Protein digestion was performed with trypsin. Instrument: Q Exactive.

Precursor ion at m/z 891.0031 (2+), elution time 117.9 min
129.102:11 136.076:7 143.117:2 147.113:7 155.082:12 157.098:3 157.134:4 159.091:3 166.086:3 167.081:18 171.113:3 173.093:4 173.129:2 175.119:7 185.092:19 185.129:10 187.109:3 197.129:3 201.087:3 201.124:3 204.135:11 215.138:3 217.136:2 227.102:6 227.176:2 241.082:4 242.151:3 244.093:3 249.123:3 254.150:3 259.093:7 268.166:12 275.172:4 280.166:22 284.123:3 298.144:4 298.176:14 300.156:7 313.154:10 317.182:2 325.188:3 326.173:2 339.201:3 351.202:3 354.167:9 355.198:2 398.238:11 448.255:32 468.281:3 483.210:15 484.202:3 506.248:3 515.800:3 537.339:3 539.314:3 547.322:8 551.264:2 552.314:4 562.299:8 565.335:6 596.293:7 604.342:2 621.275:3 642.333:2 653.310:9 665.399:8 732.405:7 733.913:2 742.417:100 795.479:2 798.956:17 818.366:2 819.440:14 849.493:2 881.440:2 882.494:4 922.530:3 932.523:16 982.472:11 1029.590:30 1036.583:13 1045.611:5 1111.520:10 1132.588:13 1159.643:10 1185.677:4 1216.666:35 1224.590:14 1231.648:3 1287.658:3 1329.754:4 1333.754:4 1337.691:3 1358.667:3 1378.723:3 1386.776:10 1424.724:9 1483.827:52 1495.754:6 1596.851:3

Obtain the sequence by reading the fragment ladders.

The precursor ion (m/z 891.0031, charge 2+) has a neutral mass of 1779.992 Da.

Here is the y series, read from the C-terminus and starting from water plus a proton (19.018):
y1 147.113: +128.095 = K
y2 204.135: +57.022 = G
y3 351.202: +147.067 = F
y4 448.255: +97.053 = P
y5 562.299: +114.044 = N
y7 732.405: +170.106 = a mass that would fit A + V, or G + L/I
y8 819.440: +87.035 = S
y9 932.523: +113.083 = L/I
y10 1045.611: +113.088 = L/I
y? 1159.643: +114.032 = a gap consistent with N, or G + G
y? 1216.666: +57.023 = G
y? 1329.754: +113.088 = L/I
y? 1386.776: +57.022 = G
y? 1483.827: +97.051 = P
Last y ion to whole peptide (MH+): 297.17 = a gap of unknown composition

b series, N-terminal residue first, counted from a proton (1.007):
b2 185.092: +184.085 = a mass that would fit P + S
b3 298.176: +113.084 = L/I
b? 565.335: +267.159 = a gap of unknown composition
b? 1333.754: +768.419 = a gap of unknown composition

Combined: <gap 184.085>LPGLG<gap 114.032>LLS<gap 170.106>NPFGK. These steps give only the mass of each gap. I and L are not distinguished.

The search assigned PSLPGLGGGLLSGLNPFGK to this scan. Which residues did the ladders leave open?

184.085: PS, 184.085 by calculation
114.032: GG, 114.043 by calculation
170.106: GL, 170.106 by calculation
Total: 1779.988 Da calculated, 1779.992 Da from the precursor.

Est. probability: 99%
What each peak is: y1 = 147.11 | y2 = 204.14 | y3 = 351.20 | y4 = 448.26 | y5 = 562.30 | y7 = 732.41 | y8 = 819.44 | y9 = 932.52 | y10 = 1045.61 | y12 = 1159.64 | y13 = 1216.67 | y14 = 1329.75 | y15 = 1386.78 | y16 = 1483.83 | y16^2 = 742.42 | y17^2 = 798.96 | b2 = 185.09 | b3 = 298.18 | b6 = 565.34 | b15 = 1333.75 | y1-H2O = 129.10 | y2-NH3 = 187.11 | b2-H2O = 167.08 | b3-H2O = 280.17 | b6-H2O = 547.32 | b7-H2O = 604.34 | a2 = 157.10 | a6 = 537.34 | parent-NH3^2 = 882.49 | int(GL-CO) = 143.12 | int(PG) = 155.08 | int(GL) = 171.11 | int(SL-CO) = 173.13 | int(SL) = 201.12 | int(LL) = 227.18 | int(LPG) = 268.17 | int(LNP) = 325.19 | int(SLPG) = 355.20